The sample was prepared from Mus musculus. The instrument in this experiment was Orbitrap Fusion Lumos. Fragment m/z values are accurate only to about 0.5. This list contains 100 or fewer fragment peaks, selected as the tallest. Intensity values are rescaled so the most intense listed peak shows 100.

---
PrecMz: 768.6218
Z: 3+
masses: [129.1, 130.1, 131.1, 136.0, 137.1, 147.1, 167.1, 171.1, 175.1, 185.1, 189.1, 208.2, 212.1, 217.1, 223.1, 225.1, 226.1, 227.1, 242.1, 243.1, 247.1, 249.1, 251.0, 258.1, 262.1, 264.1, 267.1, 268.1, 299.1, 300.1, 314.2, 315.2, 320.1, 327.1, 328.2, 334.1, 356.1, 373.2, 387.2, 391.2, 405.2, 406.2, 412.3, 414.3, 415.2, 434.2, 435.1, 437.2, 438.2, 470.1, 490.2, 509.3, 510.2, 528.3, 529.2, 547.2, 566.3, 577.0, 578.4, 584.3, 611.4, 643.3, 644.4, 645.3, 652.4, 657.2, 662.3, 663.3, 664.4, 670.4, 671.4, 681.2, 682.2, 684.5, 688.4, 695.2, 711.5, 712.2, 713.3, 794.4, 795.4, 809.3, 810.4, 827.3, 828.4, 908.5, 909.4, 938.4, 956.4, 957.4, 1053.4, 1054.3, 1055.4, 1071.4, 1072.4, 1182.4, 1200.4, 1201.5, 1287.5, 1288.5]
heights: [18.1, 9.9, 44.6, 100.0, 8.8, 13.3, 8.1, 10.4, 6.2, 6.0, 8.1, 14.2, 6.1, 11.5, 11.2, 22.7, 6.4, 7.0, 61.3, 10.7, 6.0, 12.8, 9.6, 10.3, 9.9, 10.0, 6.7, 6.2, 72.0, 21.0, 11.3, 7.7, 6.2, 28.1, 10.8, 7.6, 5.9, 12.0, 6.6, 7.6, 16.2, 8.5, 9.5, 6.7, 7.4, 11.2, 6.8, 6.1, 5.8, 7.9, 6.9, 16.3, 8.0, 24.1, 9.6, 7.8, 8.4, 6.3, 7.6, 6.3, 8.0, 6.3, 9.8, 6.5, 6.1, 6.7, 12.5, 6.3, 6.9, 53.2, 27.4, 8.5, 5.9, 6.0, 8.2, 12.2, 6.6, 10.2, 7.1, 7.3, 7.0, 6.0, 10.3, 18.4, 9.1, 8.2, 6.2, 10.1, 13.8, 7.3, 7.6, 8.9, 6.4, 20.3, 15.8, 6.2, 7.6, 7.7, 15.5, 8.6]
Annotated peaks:
147.1	y1 +K
262.1	y2 +D
391.2	y3 +E
528.3	y4 +H
643.3	y5 +D
810.4	y6 +S[Phospho]
1054.3	y8 +ED
688.4	y16+++
242.1	b2 +LQ
405.2	b3 +Y
129.1	y1-H2O
373.2	y3-H2O
712.2	y6-H3PO4
827.3	y7-H3PO4
414.3	y7-H3PO4++
956.4	y8-H3PO4
1200.4	y10-H3PO4
1287.5	y11-H3PO4
644.4	y11-H3PO4++
225.1	b2-NH3
387.2	b3-H2O
681.2	b11-H2O++
908.5	b15-H3PO4++
136.0	imm(Y)
529.2	y4 M+1
828.4	y7-H3PO4 M+1
1055.4	y8 M+1
1288.5	y11-H3PO4 M+1
ID: LQYYYSTSEDEDS[Phospho]DHEDK
Confidence: confident, 99%
Formula: C94H131N22O44P
Calculated monoisotopic mass: 2302.8427 Da
Backbone bonds with an ion: 9 of 17
From protein: Phosducin-like protein (Pdcl, Q9DBX2)
Protein's organism: Mus musculus
Precursor neutral mass: 2302.844 Da
Stretches of unproven order: L1-Q2, Y4-D10, E11-D12